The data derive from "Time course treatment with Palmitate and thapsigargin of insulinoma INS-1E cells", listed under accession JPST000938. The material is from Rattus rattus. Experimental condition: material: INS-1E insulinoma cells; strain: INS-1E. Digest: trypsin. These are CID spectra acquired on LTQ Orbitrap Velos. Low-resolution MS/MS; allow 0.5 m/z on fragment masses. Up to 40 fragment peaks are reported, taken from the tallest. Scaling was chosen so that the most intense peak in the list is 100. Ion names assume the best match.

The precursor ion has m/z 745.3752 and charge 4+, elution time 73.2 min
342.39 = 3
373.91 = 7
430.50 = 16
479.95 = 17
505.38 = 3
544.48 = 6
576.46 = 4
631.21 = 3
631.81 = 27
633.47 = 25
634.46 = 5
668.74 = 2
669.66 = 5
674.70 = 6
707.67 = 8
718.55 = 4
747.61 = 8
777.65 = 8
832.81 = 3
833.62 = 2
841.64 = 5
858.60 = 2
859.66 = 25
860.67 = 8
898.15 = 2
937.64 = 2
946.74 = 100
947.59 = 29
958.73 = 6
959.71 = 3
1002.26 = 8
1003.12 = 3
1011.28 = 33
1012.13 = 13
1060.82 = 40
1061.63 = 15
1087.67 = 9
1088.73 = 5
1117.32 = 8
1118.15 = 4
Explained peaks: 946.74 = y17 2+, 1060.82 = y19 2+, 1011.28 = y18 2+, 633.47 = b4, 859.66 = b6, 479.95 = b7 2+, 430.50 = b6 2+, 1087.67 = b8, 860.67 = b6 13C, 1117.32 = y20 2+, 777.65 = y14 2+, 958.73 = b7, 634.46 = b4 13C, 669.66 = y12 2+, 1088.73 = b8 13C, 718.55 = a5, 576.46 = b3, 505.38 = b2, 959.71 = b7 13C, 898.15 = y16 2+, 858.60 = y24 3+
Best candidate: [iTRAQ8plex]-TVAGIIVEPIQSEGGDNHASDDFFR
Est. probability: 99%
Modified residues: an iTRAQ 8-plex tag on the N-terminus
Chemical formula: C123[13C]7H200N35[15N]O44
Intensity explained: 68%
Bond coverage: 11 of 24
Measured neutral mass: 2977.472 Da
Residues whose order the peaks leave open: I10-Q11, S12-E13, G14-R25